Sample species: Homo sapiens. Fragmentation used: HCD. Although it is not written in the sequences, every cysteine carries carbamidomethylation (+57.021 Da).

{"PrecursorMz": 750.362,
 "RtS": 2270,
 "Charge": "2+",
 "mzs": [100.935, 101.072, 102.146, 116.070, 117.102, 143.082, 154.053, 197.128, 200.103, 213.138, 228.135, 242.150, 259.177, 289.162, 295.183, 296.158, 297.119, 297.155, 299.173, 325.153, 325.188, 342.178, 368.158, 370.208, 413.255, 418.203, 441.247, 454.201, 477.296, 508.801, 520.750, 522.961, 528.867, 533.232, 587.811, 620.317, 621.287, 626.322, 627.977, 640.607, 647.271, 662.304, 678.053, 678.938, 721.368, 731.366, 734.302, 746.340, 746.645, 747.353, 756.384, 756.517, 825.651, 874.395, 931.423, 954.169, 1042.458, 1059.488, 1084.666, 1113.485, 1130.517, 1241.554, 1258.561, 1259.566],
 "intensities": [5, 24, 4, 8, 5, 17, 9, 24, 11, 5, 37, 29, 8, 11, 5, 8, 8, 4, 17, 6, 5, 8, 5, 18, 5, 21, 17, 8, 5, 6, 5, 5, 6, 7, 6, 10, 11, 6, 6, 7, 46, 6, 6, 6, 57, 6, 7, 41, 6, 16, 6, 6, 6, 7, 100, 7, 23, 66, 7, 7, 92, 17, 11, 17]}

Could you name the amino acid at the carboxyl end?
The residue is arginine (R).

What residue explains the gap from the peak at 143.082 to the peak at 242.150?
Subtraction gives 99.068, which matches the residue mass of valine (V) (99.068).

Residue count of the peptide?
Number of residues: 14.

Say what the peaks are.
289.162 y2
418.203 y3
533.232 y4
647.271 y5
746.340 y6
874.395 y7
931.423 y8
1059.488 y9
1130.517 y10
1258.561 y11
143.082 b2
242.150 b3
370.208 b4
441.247 b5
626.322 b7
1042.458 y9-NH3
1113.485 y10-NH3
1241.554 y11-NH3
621.287 y11-NH3++
200.103 int(QA)
228.135 int(VQ)
299.173 int(AVQ)
342.178 int(QVN)
101.072 imm. Q

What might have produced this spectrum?
- AAVQAQGQVNDENR, probability 99%

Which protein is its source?
Protein LSM14 homolog B (LSM14B, Q9BX40), residues 204 to 217.

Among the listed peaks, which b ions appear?
b2, b3, b4, b5 and b7.